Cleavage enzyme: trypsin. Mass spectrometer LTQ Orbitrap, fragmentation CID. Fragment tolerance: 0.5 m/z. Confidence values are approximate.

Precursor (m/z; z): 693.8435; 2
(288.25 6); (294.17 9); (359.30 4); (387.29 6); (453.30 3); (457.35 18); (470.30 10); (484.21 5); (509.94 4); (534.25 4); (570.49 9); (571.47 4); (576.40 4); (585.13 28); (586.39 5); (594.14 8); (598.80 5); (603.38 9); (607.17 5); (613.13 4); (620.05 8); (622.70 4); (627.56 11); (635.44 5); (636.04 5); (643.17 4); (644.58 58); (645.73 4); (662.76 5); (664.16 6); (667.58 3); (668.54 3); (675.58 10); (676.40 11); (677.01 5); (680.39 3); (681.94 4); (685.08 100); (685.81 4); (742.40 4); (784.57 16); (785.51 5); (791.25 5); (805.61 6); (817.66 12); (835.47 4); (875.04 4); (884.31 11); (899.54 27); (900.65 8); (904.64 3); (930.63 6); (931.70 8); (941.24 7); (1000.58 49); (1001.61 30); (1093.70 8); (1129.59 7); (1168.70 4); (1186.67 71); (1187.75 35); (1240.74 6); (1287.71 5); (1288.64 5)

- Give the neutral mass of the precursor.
  1385.672 Da, where the mass equals 2 times (m/z − 1.00728).

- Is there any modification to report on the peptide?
  No, none to report.

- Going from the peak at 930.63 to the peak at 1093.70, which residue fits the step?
  The residue matching the gap of 163.07 is tyrosine (Y), residue mass 163.06.

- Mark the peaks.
  294.17 -> y2; 457.35 -> y3; 570.49 -> y4; 784.57 -> y6; 899.54 -> y7; 1000.58 -> y8; 1129.59 -> y9; 1186.67 -> y10; 1287.71 -> y11; 644.58 -> y11^2+; 387.29 -> b4; 603.38 -> b6; 930.63 -> b9; 1093.70 -> b10; 1240.74 -> b11; 1168.70 -> y10-H2O; 470.30 -> b5-H2O; 359.30 -> a4; 685.08 -> precursor-H2O^2+; 571.47 -> y4 M+1; 785.51 -> y6 M+1; 900.65 -> y7 M+1; 1001.61 -> y8 M+1; 1187.75 -> y10 M+1; 1288.64 -> y11 M+1

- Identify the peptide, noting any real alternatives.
  VTGETDVDLYFK (prob. 0.99)

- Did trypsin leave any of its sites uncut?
  There are none.

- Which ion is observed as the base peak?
  The peak at m/z 685.08 belongs to precursor-H2O^2+, i.e. the whole peptide after loss of water.

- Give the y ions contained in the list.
  y2, y3, y4, y6, y7, y8, y9, y10 and y11.